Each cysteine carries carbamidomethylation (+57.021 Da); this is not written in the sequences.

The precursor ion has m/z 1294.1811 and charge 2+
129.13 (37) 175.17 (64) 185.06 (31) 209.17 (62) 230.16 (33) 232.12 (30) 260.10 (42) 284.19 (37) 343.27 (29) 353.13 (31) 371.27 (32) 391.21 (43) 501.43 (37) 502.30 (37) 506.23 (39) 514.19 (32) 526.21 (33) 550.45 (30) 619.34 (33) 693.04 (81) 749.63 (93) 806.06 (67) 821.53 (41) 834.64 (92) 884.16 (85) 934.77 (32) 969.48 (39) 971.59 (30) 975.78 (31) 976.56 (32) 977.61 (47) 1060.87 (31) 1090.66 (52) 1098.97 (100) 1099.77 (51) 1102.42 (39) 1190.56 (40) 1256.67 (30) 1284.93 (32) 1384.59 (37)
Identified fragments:
- 834.64: b16^2
- 884.16: b17^2
- 693.04: b13^2
- 806.06: b15^2
- 209.17: b2
- 1090.66: y10
- 977.61: y9
- 391.21: y3
- 260.10: y2
- 821.53: y7
- 506.23: y4
- 969.48: b9
- 1384.59: b13
- 129.13: y1-H2O
- 619.34: y5
- 1284.93: precursor-H2O^2
- 353.13: b4
- 1256.67: b12
Peptide call: AHGSALFERGETQILGVTTLDMIK
Assignment confidence: 0.99
PTMs: none; Molecular formula: C113H187N31O36S; Mass error: +0.0 ppm; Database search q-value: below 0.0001; Source protein: Polyribonucleotide nucleotidyltransferase (pnp, A0QVQ5); Residues: 369-392

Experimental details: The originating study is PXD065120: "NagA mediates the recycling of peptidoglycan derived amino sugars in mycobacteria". Origin (species): Mycolicibacterium smegmatis. Recorded for this sample: material: whole cells; medium: Middlebrook 7H9; time: mid-exponential phase (OD600 0.8); genotype: wild type. The proteins were cleaved with trypsin. MS used: Orbitrap Fusion. Fragment m/z values are accurate only to about 0.5.